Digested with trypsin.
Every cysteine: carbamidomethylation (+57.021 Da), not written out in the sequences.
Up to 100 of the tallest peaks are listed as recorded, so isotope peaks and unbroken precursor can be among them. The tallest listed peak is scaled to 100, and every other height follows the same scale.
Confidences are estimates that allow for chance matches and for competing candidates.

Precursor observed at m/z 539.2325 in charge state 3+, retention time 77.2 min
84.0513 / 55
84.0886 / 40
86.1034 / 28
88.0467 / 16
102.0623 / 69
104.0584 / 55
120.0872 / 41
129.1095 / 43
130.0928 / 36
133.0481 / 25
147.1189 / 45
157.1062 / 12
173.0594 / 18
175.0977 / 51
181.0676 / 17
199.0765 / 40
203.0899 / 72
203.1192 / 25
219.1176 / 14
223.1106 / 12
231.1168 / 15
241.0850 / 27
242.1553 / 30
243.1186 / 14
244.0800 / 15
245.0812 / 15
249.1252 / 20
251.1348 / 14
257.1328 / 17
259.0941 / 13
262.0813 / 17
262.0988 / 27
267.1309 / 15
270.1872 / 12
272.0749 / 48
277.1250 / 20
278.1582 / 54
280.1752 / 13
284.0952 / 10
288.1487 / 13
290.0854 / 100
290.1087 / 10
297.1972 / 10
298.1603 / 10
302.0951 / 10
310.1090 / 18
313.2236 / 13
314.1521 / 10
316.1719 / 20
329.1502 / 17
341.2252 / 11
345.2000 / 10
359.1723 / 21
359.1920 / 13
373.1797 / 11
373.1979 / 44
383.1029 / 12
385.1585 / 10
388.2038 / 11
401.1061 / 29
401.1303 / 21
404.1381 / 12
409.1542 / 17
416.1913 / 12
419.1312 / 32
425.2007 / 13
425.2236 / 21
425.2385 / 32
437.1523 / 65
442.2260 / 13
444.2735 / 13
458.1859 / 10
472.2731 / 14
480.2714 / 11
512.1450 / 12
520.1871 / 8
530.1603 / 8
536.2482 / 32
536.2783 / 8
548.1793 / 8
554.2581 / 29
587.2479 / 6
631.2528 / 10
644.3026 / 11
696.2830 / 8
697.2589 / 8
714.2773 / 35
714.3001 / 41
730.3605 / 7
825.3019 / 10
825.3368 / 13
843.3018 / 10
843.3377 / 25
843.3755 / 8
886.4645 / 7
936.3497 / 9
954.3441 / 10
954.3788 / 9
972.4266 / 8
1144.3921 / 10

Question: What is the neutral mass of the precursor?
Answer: 1614.676 Da, obtained as 3 × (m/z − 1.00728).

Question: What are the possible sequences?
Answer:
  MAIGVGDEECEFMK	confident, 99%

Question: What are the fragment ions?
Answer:
| m/z | ion |
|---|---|
| 147.1189 | y1 |
| 278.1582 | y2 |
| 425.2236 | y3 |
| 554.2581 | y4 |
| 714.3001 | y5 |
| 843.3377 | y6 |
| 1144.3921 | y9 |
| 203.0899 | b2 |
| 316.1719 | b3 |
| 373.1979 | b4 |
| 472.2731 | b5 |
| 644.3026 | b7 |
| 536.2482 | y4-H2O |
| 696.2830 | y5-H2O |
| 697.2589 | y5-NH3 |
| 825.3368 | y6-H2O |
| 954.3788 | y7-H2O |
| 298.1603 | b3-H2O |
| 175.0977 | a2 |
| 345.2000 | a4 |
| 444.2735 | a5 |

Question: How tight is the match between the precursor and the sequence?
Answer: theoretical_mz=539.2315; error=+1.8 ppm.

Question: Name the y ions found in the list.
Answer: y1, y2, y3, y4, y5, y6 and y9.